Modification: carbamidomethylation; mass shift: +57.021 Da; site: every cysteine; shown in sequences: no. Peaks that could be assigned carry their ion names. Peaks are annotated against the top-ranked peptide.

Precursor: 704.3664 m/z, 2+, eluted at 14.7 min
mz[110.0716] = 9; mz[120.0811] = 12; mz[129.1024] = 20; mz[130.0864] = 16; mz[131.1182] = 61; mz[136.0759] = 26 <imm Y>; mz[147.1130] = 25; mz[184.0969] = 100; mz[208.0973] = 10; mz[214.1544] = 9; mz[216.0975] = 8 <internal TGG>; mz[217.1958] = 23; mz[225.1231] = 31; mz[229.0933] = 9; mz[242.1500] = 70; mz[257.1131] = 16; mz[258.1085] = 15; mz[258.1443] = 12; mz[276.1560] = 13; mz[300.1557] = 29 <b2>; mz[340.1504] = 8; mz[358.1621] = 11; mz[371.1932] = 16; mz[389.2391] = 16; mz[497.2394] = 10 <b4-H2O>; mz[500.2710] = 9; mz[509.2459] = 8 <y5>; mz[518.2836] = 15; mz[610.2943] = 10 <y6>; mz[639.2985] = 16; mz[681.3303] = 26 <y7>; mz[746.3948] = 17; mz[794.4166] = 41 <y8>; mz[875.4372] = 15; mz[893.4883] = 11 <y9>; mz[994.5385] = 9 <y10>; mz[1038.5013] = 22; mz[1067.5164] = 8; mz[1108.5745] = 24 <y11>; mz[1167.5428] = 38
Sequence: AK[Succinyl]NTVIATGGYGR [firm]
Mods: succinylation on K2
Calculated monoisotopic mass: 1406.7154 Da
Intensity explained: 24%
Species: Mus musculus
Observed mass: 1406.718 Da
Residues the ladder does not order: A1-K2, G9-R13

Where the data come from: Derived from Mus musculus. Experimental condition: strain: C57BL/6; material: brain tissue; treatment: sham (saline injection); time: 3 days after surgery; extract: succinyllysine-enriched peptides. Digestion enzyme: trypsin. The mass spectrometer used was Q Exactive HF, with HCD as the fragmentation method.